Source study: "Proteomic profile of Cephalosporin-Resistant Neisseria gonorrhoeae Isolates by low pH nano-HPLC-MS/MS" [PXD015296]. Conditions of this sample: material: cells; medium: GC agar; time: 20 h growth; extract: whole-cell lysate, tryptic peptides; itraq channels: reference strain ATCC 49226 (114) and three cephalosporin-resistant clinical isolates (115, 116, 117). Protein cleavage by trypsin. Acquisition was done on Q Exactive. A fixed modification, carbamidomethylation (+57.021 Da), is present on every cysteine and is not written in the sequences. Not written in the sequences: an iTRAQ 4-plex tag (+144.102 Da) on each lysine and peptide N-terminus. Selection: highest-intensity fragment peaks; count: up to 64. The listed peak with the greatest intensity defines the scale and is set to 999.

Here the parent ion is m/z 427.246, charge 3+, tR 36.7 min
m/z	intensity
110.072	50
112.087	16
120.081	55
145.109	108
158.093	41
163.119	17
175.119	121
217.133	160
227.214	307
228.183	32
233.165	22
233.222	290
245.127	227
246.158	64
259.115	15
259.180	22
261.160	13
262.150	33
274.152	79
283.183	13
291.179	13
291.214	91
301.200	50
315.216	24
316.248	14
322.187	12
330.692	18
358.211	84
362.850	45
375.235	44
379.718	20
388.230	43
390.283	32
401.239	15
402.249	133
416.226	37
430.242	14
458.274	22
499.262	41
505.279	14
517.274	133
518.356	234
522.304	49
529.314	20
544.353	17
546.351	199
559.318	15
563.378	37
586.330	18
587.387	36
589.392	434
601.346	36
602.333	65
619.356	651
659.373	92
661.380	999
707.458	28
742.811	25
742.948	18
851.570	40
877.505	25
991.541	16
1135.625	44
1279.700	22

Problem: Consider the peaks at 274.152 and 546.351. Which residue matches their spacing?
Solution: Subtraction gives 272.199, which matches the residue mass of lysine (K) with an iTRAQ 4-plex tag (272.197).

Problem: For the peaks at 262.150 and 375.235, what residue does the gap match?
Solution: gap=113.085; residue=leucine or isoleucine (L/I); residue mass=113.084

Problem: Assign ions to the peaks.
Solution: y1 at 175.119, y2 at 262.150, y3 at 375.235, y4 at 522.304, y5 at 619.356, b1 at 274.152, b2 at 546.351, b3 at 661.380, b4^2 at 379.718, y1-NH3 at 158.093, y2-NH3 at 245.127, y3-NH3 at 358.211, y4-NH3 at 505.279, y5-H2O at 601.346, y5-NH3 at 602.333, b3-H2O^2 at 322.187, a1 at 246.158, a2 at 518.356, int FL-CO at 233.165, int FL at 261.160, int KD at 388.230, imm R-NH3 at 112.087, imm F at 120.081, cleaved tag at 145.109

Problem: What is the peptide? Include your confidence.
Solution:
* EKDPFLSR (very strong, 99%)

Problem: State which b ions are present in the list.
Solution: b1, b2, b3 and b4.

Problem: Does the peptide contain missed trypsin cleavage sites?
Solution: The missed-cleavage count is 1, with no cut after K2.

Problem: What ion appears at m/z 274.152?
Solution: The peak at m/z 274.152 comes from b1, that is, the first residue (E), charge 1+.